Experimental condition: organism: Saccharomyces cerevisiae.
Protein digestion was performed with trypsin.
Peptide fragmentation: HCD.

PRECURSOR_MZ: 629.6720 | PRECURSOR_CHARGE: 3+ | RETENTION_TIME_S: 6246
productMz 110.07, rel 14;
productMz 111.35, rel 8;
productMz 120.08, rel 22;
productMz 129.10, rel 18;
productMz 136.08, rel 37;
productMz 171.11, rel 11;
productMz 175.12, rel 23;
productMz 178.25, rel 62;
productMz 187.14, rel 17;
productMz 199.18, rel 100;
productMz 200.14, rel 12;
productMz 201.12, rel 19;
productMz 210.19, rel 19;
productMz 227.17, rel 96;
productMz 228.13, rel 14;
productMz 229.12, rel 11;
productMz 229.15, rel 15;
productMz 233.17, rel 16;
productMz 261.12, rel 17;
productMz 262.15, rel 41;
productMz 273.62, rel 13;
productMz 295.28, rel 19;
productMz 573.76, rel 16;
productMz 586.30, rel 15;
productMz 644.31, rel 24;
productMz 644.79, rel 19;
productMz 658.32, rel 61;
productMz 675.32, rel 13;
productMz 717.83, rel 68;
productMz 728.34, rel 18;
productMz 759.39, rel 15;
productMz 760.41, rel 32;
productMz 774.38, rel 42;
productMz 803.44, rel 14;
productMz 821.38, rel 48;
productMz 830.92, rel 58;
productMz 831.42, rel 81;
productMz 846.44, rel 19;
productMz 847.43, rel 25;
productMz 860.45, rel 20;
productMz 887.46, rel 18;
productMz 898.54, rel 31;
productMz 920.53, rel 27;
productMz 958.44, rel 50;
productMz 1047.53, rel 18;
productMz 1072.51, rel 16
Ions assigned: 110.07 = H immonium; 120.08 = F immonium; 136.08 = Y immonium; 175.12 = y1+; 199.18 = a2+; 227.17 = b2+; 261.12 = int(YP); 644.31 = y10++; 658.32 = y5+; 717.83 = y11++; 774.38 = y12++; 821.38 = y6+; 830.92 = y13++; 831.42 = y13++ M+1; 887.46 = y14++; 958.44 = y7+
Plausible peptides: {"ILLIFSELHYPQEER": 0.99}
Modifications: none | Formula: C88H135N21O25 | Calculated monoisotopic mass: 1885.9938 Da | Observed mass: 1885.994 Da | Residues whose order the peaks leave open: S6-L8, P11-E14